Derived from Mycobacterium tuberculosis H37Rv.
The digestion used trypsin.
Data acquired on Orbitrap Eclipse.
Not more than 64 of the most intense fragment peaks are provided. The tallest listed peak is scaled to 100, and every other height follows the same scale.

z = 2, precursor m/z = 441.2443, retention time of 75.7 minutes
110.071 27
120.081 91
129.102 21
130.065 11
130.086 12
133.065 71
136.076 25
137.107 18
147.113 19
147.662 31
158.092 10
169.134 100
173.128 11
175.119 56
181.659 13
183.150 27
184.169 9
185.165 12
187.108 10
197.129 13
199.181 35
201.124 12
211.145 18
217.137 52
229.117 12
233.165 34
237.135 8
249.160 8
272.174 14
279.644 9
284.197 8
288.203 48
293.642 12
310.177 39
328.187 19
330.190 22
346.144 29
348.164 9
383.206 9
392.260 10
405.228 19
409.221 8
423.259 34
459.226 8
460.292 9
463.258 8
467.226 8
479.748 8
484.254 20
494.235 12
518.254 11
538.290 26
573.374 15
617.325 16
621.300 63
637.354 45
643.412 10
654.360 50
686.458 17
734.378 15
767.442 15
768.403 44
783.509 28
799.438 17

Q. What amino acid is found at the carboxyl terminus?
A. K, lysine.

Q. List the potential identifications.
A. LMVDLYK
Probability correct: 99%
Also possible: n/a

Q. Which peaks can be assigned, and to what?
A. 147.11 -> y(1), 310.18 -> y(2), 423.26 -> y(3), 538.29 -> y(4), 637.35 -> y(5), 768.40 -> y(6), 459.23 -> b(4), 129.10 -> y(1)-H2O, 130.09 -> y(1)-NH3, 217.14 -> a(2), 328.19 -> internal VDL, 346.14 -> internal MVD, 136.08 -> imm Y
Likely interfering peptide: LLGLPRDP [z=2] - 284.20 -> b(3), 484.25 -> y(4), 654.36 -> y(6), 767.44 -> y(7)